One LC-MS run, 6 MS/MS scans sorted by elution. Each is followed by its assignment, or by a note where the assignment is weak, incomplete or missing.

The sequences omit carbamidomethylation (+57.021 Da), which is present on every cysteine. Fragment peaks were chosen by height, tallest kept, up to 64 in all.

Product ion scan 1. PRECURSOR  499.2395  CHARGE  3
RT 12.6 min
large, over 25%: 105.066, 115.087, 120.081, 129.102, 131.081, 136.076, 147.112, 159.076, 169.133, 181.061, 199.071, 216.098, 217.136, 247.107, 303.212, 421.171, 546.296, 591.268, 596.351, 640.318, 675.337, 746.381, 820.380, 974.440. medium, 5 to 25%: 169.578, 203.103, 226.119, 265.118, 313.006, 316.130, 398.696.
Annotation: -
Assignment: unassigned

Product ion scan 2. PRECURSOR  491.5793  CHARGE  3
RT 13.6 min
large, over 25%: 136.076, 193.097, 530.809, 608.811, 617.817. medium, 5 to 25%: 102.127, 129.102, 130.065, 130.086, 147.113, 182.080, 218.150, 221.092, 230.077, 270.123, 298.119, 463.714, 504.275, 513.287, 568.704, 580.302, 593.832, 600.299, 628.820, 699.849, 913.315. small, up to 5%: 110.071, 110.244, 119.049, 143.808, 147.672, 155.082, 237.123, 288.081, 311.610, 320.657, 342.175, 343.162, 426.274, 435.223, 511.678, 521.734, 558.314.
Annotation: -
Assignment: unassigned

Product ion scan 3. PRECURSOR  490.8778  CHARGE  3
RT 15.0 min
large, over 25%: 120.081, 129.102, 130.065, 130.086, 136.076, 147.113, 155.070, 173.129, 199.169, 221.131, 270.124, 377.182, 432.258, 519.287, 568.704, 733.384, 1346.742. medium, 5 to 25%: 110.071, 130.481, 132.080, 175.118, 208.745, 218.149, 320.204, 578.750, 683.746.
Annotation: -
Assignment: unidentified

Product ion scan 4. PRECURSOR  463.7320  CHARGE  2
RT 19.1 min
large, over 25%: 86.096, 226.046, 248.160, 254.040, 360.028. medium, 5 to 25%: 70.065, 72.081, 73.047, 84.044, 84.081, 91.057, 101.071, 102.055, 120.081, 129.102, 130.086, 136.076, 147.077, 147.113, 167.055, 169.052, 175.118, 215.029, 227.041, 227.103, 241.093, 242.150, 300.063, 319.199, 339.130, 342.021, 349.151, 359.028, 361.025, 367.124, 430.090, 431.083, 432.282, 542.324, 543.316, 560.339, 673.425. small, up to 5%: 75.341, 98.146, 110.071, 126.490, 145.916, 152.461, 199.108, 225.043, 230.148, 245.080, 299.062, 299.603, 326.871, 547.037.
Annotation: -
Assignment: none found

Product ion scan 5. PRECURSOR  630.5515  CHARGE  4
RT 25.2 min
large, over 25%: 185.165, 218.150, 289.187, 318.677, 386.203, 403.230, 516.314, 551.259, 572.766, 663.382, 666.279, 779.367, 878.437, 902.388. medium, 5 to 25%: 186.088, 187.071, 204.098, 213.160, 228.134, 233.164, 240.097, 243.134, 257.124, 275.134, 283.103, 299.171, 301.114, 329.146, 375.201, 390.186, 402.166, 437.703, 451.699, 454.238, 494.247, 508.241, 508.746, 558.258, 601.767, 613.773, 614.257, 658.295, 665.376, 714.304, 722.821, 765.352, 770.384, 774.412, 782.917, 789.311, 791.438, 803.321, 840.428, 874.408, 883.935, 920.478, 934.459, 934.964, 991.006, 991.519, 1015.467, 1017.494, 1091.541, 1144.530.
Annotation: -
Assignment: not identified

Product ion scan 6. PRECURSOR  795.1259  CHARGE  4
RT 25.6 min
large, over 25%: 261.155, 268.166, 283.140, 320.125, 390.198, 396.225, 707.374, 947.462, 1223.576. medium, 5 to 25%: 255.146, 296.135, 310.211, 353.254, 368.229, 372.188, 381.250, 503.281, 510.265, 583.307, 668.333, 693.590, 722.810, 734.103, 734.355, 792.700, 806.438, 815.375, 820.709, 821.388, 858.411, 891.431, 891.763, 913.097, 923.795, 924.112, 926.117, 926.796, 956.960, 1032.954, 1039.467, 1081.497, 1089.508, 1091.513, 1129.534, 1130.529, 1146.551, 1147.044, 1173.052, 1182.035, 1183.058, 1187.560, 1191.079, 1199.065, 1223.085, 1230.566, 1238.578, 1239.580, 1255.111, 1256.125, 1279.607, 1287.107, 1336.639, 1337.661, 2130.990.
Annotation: -
Assignment: no reliable match

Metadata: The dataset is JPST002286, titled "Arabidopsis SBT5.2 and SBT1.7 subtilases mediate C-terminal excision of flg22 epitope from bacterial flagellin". The sample: organism: Arabidopsis thaliana; strain: Columbia; material: native 2D gel piece of submerged culture medium; genotype: wild type; medium: B5 liquid medium with 1% sucrose; extract: in-gel Lys-C/trypsin digest. Protein digestion was performed with trypsin. Fragmentation by HCD; spectra measured on Q Exactive.